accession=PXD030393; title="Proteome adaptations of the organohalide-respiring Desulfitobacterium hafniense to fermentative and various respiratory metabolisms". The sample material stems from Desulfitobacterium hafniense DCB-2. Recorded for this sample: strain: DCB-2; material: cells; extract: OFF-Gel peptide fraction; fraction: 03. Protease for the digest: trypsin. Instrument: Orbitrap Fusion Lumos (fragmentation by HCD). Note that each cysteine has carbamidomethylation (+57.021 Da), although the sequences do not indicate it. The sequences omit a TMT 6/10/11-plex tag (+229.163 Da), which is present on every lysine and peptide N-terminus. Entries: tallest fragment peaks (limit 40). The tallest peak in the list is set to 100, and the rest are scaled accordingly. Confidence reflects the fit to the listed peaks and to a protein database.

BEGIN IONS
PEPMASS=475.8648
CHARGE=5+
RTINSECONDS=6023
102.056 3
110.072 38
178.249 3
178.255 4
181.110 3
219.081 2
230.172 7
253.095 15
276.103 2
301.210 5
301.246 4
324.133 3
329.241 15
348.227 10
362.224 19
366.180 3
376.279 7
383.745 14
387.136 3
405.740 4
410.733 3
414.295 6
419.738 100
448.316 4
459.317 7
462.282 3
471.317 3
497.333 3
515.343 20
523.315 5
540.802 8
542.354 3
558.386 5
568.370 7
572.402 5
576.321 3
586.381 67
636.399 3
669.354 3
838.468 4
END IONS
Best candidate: AITAHDLEAEGAM[Oxidation]ALLM[Oxidation]K
Confidence: 99%
Runners-up: none in contention
Chemical formula: C97[13C]8H177N23[15N]2O32S2 | Calculated monoisotopic mass: 2374.2642 Da | Cleavages seen: 12 of 17 | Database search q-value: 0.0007 | Source protein: Formate--tetrahydrofolate ligase 1 (fhs1, Q251P8) | Protein positions: 232-249 | Precursor neutral mass: 2374.288 Da
Annotated peaks: imm(E) 102.056, imm(H) 110.072, int(AM[Oxidation]) 219.081, cleaved tag 230.172, int(HD) 253.095, int(GAM[Oxidation]) 276.103, b1 301.210, int(AHD) 324.133, b5++ 362.224, int(HDL) 366.180, y1 376.279, b6-H2O++ 410.733, b2 414.295, b6++ 419.738, y2-CH4SO 459.317, b3-H2O 497.333, b3 515.343, y2 523.315, b8++ 540.802, a4 558.386, b4-H2O 568.370, y3-CH4SO 572.402, b9++ 576.321, b4 586.381, y3 636.399, b11++ 669.354, b6 838.468